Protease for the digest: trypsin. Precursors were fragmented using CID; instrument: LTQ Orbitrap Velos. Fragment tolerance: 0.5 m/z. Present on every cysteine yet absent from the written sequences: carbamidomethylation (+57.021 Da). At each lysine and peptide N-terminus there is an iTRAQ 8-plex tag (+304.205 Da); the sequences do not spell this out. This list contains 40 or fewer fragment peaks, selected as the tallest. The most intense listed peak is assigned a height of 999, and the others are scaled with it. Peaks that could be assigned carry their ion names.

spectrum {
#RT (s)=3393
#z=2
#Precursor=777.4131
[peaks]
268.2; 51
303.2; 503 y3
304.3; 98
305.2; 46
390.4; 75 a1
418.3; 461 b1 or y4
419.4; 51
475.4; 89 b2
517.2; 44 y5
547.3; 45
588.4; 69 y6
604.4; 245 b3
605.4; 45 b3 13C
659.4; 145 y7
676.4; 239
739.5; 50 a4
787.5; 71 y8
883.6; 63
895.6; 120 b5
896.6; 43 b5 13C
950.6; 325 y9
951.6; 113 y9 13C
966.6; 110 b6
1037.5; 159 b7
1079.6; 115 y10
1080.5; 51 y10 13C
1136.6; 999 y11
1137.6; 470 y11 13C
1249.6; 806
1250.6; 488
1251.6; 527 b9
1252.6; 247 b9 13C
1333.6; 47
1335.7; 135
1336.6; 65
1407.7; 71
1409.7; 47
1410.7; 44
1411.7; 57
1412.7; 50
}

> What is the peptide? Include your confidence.
LGEYQAAVDGAR - 99%

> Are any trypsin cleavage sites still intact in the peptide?
No site was missed.

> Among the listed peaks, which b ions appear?
b2, b3, b5, b6, b7 and b9.

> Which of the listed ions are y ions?
y3, y5, y6, y7, y8, y9, y10 and y11.

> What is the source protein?
Clathrin heavy chain 1 (Cltc, P11442, Rattus norvegicus), residues 1234 to 1245.